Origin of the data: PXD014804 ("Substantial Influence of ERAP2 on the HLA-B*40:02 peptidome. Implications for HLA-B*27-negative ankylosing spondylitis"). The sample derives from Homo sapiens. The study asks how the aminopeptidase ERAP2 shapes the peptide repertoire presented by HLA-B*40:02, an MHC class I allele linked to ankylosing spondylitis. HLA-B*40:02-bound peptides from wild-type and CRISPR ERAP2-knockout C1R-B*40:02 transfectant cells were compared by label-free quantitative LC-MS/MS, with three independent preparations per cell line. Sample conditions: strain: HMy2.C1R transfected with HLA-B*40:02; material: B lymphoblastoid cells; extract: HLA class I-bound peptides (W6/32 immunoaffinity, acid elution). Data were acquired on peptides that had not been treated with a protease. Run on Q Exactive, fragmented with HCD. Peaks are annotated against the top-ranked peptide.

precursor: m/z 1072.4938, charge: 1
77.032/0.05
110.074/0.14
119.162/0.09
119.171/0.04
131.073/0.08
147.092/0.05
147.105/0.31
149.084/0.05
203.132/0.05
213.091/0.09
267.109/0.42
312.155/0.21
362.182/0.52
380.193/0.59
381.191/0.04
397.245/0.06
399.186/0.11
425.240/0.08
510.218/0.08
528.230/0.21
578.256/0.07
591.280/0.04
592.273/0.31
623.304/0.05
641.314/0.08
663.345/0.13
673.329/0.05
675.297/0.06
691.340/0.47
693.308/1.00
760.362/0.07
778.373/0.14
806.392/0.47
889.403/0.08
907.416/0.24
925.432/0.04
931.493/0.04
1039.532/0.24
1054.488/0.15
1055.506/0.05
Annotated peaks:
- 267.109: b2
- 312.155: int(PDV)
- 380.193: b3
- 399.186: int(PDVS)
- 425.240: int(LPDV)
- 528.230: int(PDVSE)
- 592.273: b5
- 663.345: a6
- 673.329: b6-H2O
- 675.297: y6-H2O
- 691.340: b6
- 693.308: y6
- 760.362: b7-H2O
- 778.373: b7
- 806.392: y7
- 889.403: b8-H2O
- 907.416: b8
- 1054.488: p-H2O
Candidates:
1. HELPDVSEF: 0.99
Molecular formula: C48H69N11O17 | Monoisotopic mass: 1071.4873 Da | Protein's organism: Homo sapiens | Order not fixed by the main ion series: H1-E2, P4-D5